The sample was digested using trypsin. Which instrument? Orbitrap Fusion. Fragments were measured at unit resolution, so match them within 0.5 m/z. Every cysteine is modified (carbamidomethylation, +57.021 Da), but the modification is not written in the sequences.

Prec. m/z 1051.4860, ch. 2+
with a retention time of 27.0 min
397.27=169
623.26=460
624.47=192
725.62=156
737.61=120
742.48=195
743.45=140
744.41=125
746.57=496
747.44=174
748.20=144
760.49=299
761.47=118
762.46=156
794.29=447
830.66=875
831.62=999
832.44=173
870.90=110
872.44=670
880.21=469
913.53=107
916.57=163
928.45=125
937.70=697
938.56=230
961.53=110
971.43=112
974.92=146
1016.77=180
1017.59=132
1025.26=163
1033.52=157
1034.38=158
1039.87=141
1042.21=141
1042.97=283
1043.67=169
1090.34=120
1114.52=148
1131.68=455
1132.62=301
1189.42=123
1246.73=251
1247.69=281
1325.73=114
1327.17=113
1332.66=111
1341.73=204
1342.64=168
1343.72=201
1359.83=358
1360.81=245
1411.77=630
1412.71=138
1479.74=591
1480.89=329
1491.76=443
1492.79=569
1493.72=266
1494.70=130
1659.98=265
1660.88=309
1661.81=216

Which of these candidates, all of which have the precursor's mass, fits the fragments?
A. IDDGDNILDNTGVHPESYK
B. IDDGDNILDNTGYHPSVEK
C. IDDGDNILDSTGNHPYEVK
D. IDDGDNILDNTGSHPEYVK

A (IDDGDNILDNTGVHPESYK).

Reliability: confident
Fragment matches: 397.27 (y3); 742.48 (y6-H2O); 760.49 (y6); 761.47 (y6 isotope); 794.29 (y14++); 880.21 (y16++); 916.57 (y8); 937.70 (y17++); 971.43 (b9); 1017.59 (y9); 1131.68 (y10); 1132.62 (y10 isotope); 1246.73 (y11); 1325.73 (b13-NH3); 1341.73 (y12-H2O); 1359.83 (y12); 1360.81 (y12 isotope); 1479.74 (b14); 1480.89 (b14 isotope)